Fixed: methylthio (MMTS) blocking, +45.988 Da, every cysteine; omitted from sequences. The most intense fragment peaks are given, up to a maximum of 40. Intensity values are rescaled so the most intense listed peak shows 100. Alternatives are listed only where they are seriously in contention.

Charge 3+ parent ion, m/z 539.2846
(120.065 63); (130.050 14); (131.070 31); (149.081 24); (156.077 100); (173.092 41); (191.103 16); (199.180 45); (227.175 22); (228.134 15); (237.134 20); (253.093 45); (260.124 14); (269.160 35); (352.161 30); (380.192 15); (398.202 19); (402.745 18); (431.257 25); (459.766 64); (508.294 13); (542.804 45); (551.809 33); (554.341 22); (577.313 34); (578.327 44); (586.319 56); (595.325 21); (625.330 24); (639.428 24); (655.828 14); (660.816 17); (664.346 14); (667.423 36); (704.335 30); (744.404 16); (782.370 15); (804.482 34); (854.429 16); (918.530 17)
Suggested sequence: LIVHDPSTQNLELH
Estimated confidence: very high
Modified residues: none; Molecular formula: C71H114N20O23; Calculated mass: 1614.8366 Da; Precursor error: -2.8 ppm; Share of listed intensity explained: 31%; Cleavages seen: 7 of 13; Observed mass: 1614.832 Da; Peptide ends: one end was not made by the enzyme; Order not fixed by the main ion series: V3-D5, P6-S7, T8-Q9, N10-L11
Fragment matches:
(120.065 63) [?]; (130.050 14) [?]; (131.070 31) [?]; (149.081 24) [?]; (156.077 100) [y1]; (173.092 41) [?]; (191.103 16) [?]; (199.180 45) [a2]; (227.175 22) [b2]; (228.134 15) [?]; (237.134 20) [?]; (253.093 45) [?]; (260.124 14) [?]; (269.160 35) [y2]; (352.161 30) [int. VHD]; (380.192 15) [y3-18]; (398.202 19) [y3]; (402.745 18) [?]; (431.257 25) [?]; (459.766 64) [?]; (508.294 13) [?]; (542.804 45) [?]; (551.809 33) [?]; (554.341 22) [?]; (577.313 34) [?]; (578.327 44) [b5]; (586.319 56) [?]; (595.325 21) [?]; (625.330 24) [y5]; (639.428 24) [?]; (655.828 14) [?]; (660.816 17) [?]; (664.346 14) [?]; (667.423 36) [?]; (704.335 30) [?]; (744.404 16) [b7-18]; (782.370 15) [?]; (804.482 34) [?]; (854.429 16) [y7]; (918.530 17) [?]

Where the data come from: Species sampled: Marchantia polymorpha. Proteolysis: trypsin. Mass spectrometer: Orbitrap Exploris 480. Fragmentation method: HCD.